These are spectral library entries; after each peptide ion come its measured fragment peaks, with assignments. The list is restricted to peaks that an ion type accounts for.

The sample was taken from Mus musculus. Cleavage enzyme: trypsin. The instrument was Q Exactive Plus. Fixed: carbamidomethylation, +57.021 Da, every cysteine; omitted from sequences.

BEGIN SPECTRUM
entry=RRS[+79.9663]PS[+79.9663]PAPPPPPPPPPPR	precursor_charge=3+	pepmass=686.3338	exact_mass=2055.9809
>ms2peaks
(195.113,2) = PP internal
(282.169,1) = y5^2+
(323.645,6) = b5-H3PO4^2+
(330.695,7) = y6^2+
(372.172,3) = b6-H3PO4^2+
(379.221,12) = y7^2+
(382.232,3) = b3-H3PO4
(407.688,7) = b7-H3PO4^2+
(427.748,17) = y8^2+
(447.670,3) = b7-H2O^2+
(449.252,1) = y4-NH3
(456.676,24) = b7^2+
(466.279,4) = y4
(476.275,29) = y9^2+
(505.202,14) = b8^2+
(524.801,20) = y10^2+
(563.331,13) = y5
(573.327,25) = y11^2+
(602.258,4) = b10^2+
(646.282,16) = b5-H3PO4
(660.383,33) = y6
(757.435,76) = y7
(814.370,35) = b7-H3PO4
(854.488,90) = y8
(884.351,15) = a7
(894.337,17) = b7-H2O
(912.347,75) = b7
(951.541,100) = y9
(1048.595,48) = y10
(1145.647,38) = y11
END SPECTRUM
P(correct): 0.99